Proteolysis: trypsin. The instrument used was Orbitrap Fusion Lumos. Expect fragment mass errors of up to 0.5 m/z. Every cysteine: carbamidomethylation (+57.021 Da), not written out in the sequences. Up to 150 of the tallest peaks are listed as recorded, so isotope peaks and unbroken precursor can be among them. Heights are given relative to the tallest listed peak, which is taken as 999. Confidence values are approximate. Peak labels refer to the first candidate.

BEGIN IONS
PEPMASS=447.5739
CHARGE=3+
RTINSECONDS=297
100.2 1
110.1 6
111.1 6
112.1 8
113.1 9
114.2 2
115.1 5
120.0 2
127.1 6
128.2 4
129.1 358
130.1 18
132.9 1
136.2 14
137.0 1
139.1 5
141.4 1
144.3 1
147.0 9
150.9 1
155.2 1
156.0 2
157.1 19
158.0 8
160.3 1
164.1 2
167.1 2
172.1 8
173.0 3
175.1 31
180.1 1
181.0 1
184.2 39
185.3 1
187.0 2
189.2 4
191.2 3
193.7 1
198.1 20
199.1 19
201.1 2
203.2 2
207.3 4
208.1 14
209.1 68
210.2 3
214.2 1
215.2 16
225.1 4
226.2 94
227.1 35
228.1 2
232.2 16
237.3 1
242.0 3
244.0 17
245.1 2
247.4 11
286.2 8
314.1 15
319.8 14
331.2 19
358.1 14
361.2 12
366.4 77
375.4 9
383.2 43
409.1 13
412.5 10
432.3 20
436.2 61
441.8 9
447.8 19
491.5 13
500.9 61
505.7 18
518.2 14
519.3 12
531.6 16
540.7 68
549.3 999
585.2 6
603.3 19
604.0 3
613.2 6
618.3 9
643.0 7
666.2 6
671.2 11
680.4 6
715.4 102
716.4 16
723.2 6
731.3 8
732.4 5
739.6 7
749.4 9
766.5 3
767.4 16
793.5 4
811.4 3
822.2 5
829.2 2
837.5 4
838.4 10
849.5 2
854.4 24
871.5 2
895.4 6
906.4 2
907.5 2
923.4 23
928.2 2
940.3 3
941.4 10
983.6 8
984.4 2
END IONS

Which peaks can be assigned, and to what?
549.3 (y9^2) | 715.4 (y6) | 226.2 (b2-18) | 500.9 (y8^2) | 436.2 (y7^2) | 175.1 (y1) | 854.4 (y7-17) | 716.4 (y6+i)

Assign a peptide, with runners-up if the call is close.
DKPERPWTVGR
Match confidence: confident

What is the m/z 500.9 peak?
m/z 500.9 is labelled y8^2, which refers to the last 8 residues (ERPWTVGR), charge 2+.

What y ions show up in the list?
y1, y6, y7, y8 and y9.